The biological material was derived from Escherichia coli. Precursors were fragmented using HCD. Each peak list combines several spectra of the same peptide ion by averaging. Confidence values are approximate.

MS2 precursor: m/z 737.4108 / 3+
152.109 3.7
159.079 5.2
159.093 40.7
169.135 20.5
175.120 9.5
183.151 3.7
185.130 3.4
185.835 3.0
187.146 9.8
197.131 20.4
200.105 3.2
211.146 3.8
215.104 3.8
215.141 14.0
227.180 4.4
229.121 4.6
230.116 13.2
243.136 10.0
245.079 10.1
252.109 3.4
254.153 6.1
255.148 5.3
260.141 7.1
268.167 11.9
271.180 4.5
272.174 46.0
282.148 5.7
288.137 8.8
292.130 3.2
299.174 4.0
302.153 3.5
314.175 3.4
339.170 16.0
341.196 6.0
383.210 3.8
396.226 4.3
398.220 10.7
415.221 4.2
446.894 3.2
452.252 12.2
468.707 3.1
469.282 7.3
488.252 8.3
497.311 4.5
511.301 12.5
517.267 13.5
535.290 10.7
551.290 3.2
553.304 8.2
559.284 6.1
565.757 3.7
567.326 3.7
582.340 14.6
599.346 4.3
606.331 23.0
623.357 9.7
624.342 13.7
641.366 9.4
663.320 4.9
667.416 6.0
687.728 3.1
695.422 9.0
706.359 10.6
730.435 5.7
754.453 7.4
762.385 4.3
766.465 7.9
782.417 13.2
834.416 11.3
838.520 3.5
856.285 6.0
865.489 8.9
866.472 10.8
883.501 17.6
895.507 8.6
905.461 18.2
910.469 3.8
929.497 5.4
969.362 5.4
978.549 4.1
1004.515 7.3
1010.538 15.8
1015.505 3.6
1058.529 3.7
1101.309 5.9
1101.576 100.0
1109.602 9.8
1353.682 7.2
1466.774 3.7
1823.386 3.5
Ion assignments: y1 175.120; y2 272.174; y4 488.252; y5 559.284; y6 706.359; y7 834.416; y8 905.461; y9 1004.515; y10 1101.576; y10(2+) 551.290; b2 299.174; b4 469.282; b6 641.366; b7 754.453; b8 883.501; y2-NH3 255.148; y3-H2O 383.210; b2-NH3 282.148; b3-NH3 339.170; b4-NH3 452.252; b5-NH3 553.304; b6-H2O 623.357; b6-NH3 624.342; b8-H2O 865.489; b8-NH3 866.472; a2 271.180; int AS 159.079; int PV-CO 169.135; int LP-CO 183.151; int AL 185.130; int IT-CO 187.146; int PV 197.131; int AQ 200.105; int LP 211.146; int IT 215.141; int LL 227.180; int LE 243.136; int PVA 268.167; int ALE 314.175; int PVAQ 396.226; int TALE 415.221
Assignment: [Carbamidomethyl]-QLGITALELLPVAQFASEPR
Confidence: 0.99
Mods: carbamidomethylation on the N-terminus
Theoretical neutral mass: 2209.2107 Da
Cleavages seen: 14 of 19